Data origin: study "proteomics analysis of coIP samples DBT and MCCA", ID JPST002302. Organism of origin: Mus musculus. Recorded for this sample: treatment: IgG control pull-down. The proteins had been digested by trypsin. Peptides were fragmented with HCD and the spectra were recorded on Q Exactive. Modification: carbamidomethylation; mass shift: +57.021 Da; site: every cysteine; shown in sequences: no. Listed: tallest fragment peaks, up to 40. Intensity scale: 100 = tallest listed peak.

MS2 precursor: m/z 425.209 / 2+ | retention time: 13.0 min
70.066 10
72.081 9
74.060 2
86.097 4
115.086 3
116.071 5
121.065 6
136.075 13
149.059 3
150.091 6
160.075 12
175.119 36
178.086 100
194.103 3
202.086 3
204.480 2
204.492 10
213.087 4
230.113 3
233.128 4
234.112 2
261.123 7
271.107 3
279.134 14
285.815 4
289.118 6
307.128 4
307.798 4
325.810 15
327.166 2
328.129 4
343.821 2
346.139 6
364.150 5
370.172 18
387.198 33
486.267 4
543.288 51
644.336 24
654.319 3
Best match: (ac)-YTGVPDR (90%)
Chemical formula: C37H56N10O13
Explained intensity: 76%
Assigned peaks: imm(P) = 70.066 | imm(V) = 72.081 | imm(T) = 74.060 | imm(Y) = 136.075 | y(1) = 175.119 | a(1) = 178.086 | int PD = 213.087 | a(2) = 279.134 | b(2)-H2O = 289.118 | b(2) = 307.128 | b(3)-H2O = 346.139 | b(3) = 364.150 | y(3)-NH3 = 370.172 | y(3) = 387.198 | y(4) = 486.267 | y(5) = 543.288 | y(6) = 644.336